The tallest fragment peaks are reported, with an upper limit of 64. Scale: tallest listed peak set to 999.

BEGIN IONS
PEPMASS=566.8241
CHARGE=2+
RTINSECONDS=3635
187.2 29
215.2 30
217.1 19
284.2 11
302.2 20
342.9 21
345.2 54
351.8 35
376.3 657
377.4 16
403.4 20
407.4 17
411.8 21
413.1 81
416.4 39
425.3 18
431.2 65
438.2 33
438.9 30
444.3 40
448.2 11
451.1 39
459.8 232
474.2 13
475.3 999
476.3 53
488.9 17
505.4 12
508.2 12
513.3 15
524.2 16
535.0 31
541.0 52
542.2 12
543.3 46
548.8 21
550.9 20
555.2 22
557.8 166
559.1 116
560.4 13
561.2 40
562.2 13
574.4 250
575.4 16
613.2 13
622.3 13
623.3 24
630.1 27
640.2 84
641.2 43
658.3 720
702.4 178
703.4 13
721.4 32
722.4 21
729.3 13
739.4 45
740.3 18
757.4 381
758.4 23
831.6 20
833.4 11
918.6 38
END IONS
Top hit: DVSEQVVK[+229.1629]
Chance of being right: 99%
Molecular formula: C46[13C]4H86N11[15N]O17
Monoisotopic mass: 1131.6338 Da
Error: -0.2 ppm
Share of listed intensity explained: 82%
Bond coverage: 6 of 7
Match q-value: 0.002
Protein: 40S ribosomal protein S13 (PAPYR_401, A0ABQ8V238)
Precursor neutral mass: 1131.634 Da
Residues the ladder does not order: D1-V2
Fragment ions: y1 376.3 | y2 475.3 | y3 574.4 | y4 702.4 | y4 2+ 351.8 | y5 831.6 | y5 2+ 416.4 | y6 918.6 | y6 2+ 459.8 | b2 215.2 | b4 431.2 | b5 559.1 | b6 658.3 | b7 757.4 | b4-H2O 413.1 | b6-H2O 640.2 | b7-H2O 739.4 | a2 187.2 | prec-H2O 2+ 557.8 | y1 M+1 377.4 | y2 M+1 476.3 | y3 M+1 575.4 | y4 M+1 703.4 | b7 M+1 758.4

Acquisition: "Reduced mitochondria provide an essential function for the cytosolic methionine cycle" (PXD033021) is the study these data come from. The material is from Paratrimastix pyriformis. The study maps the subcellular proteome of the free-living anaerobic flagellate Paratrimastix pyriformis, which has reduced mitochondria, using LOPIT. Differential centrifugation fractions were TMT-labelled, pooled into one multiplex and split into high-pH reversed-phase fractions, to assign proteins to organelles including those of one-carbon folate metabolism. The sample: material: cells; tmt channels: differential centrifugation subcellular fractions (LOPIT). The digesting enzyme was trypsin. Which instrument and fragmentation? Orbitrap Fusion and CID. Low-resolution MS/MS; allow 0.5 m/z on fragment masses.